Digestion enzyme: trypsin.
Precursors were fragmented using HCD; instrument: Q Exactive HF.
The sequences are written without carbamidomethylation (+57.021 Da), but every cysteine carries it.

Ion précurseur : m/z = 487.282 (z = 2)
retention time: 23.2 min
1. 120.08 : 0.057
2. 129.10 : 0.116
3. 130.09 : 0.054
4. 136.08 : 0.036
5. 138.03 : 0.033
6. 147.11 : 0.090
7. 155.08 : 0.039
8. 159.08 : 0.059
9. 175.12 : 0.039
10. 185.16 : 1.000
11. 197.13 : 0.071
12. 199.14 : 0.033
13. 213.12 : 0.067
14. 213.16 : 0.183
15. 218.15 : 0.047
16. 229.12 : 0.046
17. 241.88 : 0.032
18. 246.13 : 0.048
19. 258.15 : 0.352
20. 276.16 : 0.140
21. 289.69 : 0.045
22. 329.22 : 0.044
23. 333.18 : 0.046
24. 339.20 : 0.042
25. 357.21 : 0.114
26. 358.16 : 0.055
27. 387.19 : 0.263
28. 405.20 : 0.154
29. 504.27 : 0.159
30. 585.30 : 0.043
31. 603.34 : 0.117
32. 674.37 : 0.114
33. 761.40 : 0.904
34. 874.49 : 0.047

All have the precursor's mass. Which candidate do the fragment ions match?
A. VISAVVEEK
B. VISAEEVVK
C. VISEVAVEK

VISAVVEEK, candidate A.

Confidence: 0.99
Peak identities: 129.10 is y1-H2O; 130.09 is y1-NH3; 147.11 is y1; 159.08 is int(SA); 185.16 is a2; 199.14 is int(VV); 213.16 is b2; 229.12 is int(VE); 258.15 is y2-H2O; 276.16 is y2; 357.21 is int(SAVV); 358.16 is int(VEE); 387.19 is y3-H2O; 405.20 is y3; 504.27 is y4; 603.34 is y5; 674.37 is y6; 761.40 is y7; 874.49 is y8